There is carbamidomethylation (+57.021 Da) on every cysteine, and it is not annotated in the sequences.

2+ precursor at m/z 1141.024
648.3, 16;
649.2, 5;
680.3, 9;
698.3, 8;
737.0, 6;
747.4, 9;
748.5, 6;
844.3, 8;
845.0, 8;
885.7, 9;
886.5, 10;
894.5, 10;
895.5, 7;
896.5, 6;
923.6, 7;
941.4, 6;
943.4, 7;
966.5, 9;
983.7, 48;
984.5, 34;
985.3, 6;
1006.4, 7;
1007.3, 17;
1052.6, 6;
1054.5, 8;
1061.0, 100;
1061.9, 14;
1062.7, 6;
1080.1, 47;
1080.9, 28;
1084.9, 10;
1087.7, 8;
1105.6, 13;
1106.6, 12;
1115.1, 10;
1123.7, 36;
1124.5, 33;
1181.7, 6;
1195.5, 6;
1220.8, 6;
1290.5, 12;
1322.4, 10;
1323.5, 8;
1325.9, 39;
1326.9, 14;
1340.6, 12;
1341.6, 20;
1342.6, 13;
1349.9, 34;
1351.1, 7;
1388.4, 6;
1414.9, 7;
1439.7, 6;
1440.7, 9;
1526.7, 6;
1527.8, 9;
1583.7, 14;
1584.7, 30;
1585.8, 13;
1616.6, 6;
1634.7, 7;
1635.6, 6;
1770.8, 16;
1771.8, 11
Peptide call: EGEPVWGSVCQSAFVSDEVAK
P(correct): 99%
Chemical formula: C99H149N25O35S
Monoisotopic mass: 2280.0369 Da
Matched intensity: 21%
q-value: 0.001
From protein: SRCR domain-containing protein (CHLRE_06g306900v5, A0A2K3DRE6)
Location: 360-380
Observed mass: 2280.033 Da
Residues the ladder does not order: E1-E3, P4-V5, C10-Q11, S12-A13, S16-K21
Labelled peaks:
y6+: 648.3
y6+ isotope: 649.2
b6-H2O+: 680.3
b6+: 698.3
y7+: 747.4
y7+ isotope: 748.5
y16++: 885.7
y8+: 894.5
y8+ isotope: 895.5
b9-H2O+: 923.6
b9+: 941.4
y18++: 983.7
y10+: 1052.6
y12+: 1340.6
y13+: 1439.7
y14+: 1526.7
y15+: 1583.7
b15-NH3+: 1616.6

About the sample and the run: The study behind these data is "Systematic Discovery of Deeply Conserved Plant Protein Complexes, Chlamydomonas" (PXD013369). Origin (species): Chlamydomonas reinhardtii. Proteolysis was carried out with trypsin. Fragments were measured at unit resolution, so match them within 0.5 m/z.